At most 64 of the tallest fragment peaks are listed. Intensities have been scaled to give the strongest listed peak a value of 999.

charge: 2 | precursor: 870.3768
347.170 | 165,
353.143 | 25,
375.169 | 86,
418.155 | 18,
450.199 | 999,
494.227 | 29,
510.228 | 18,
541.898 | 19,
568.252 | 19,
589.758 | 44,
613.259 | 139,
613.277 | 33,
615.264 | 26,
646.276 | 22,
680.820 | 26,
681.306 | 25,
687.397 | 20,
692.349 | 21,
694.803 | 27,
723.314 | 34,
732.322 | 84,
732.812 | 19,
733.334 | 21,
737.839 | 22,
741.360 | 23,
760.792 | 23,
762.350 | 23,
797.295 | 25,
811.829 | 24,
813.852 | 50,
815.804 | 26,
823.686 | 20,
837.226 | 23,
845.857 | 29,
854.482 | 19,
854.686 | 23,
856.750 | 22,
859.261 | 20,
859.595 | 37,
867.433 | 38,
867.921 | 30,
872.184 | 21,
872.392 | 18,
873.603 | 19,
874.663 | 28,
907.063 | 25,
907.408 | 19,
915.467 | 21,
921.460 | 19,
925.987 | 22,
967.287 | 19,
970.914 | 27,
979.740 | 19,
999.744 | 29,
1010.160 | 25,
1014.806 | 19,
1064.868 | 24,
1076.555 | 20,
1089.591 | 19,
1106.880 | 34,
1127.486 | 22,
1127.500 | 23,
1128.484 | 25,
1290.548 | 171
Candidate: [Acetyl]-AYPGHPGAGGGYYPGGYG 90%
PTMs: acetylation on the N-terminus
Monoisotopic mass: 1738.7376 Da
Mass error: +0.8 ppm
Intensity explained: 54%
Backbone bonds with an ion: 7 of 17
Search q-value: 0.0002
Source protein: Sorcin (Sri, Q6P069)
Protein positions: 2-19
Organism: Mus musculus
Matched peaks:
353.143	y4
450.199	y5
613.259	y6
732.322	y16^2
813.852	y17^2
568.252	b5
907.408	b10
1127.486	b12
1290.548	b13
375.169	internal YPGG
1128.484	b12 isotope

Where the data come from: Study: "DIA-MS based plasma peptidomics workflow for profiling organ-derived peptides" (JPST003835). The sample was sourced from Mus musculus. Sample conditions: material: kidney; extract: endogenous peptide extract. Proteolytic digestion was not part of the sample preparation. Mass spectrometer: timsTOF HT.